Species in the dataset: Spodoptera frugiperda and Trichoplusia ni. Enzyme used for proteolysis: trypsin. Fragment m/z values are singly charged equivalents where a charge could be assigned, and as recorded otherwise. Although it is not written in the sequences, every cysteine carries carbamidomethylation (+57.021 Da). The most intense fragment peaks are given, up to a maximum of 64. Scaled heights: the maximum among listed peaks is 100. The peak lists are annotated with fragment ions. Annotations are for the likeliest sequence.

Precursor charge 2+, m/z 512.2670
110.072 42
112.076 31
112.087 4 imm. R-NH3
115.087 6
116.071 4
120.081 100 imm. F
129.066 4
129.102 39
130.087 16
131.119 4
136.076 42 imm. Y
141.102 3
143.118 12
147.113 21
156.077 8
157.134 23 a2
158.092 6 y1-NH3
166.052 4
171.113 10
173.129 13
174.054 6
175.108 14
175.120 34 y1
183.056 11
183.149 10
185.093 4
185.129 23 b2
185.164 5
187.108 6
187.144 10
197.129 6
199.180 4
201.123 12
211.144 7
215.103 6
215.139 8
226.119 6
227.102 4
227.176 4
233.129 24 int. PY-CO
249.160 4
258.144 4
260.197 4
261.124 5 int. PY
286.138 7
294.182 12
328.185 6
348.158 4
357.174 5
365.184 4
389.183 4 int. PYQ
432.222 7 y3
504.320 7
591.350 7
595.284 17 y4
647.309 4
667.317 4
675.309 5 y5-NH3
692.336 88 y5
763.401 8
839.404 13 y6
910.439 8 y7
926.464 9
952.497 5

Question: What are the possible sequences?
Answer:
1. LAFPYQER (confidence 99%)